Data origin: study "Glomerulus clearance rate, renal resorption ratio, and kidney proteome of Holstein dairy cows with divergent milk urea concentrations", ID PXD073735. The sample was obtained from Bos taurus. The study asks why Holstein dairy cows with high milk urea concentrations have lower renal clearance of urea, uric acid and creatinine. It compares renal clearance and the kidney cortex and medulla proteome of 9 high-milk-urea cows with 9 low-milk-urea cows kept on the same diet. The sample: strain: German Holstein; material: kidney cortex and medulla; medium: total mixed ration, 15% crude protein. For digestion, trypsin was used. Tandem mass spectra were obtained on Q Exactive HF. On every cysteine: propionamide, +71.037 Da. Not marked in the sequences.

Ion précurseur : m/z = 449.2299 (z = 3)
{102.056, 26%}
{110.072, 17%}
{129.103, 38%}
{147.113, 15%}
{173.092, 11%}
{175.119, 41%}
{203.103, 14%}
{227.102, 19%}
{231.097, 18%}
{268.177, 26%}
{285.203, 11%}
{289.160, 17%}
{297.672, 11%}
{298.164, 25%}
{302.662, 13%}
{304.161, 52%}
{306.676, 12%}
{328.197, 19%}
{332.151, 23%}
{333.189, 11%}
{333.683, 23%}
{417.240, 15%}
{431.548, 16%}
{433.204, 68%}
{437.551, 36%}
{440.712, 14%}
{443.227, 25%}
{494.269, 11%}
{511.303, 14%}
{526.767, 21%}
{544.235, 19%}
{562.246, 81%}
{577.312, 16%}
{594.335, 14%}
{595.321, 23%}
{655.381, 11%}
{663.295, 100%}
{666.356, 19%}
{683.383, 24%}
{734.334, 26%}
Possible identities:
#1 KRPETATEEER [99%]
Modified residues: none; Chemical formula: C54H92N18O22; Error: +3.3 ppm; Share of listed intensity explained: 75%; Bonds covered: 8 of 10; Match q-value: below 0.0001; Protein's organism: Bos taurus; Stretches of unproven order: K1-R2, P3-E4
Annotation: 102.056 immonium E; 173.092 int(TA); 175.119 y1; 203.103 int(ET-CO); 227.102 int(PE); 231.097 int(ET); 268.177 b2-NH3; 285.203 b2; 297.672 b5-H2O²⁺; 298.164 b5-NH3²⁺; 304.161 y2; 306.676 b5²⁺; 332.151 y5²⁺; 333.189 b6-H2O²⁺; 333.683 b6-NH3²⁺; 433.204 y3; 443.227 precursor-H2O³⁺; 494.269 b4-NH3; 511.303 b4; 544.235 y4-H2O; 562.246 y4; 594.335 b5-H2O; 595.321 b5-NH3; 663.295 y5; 666.356 b6-NH3; 683.383 b6; 734.334 y6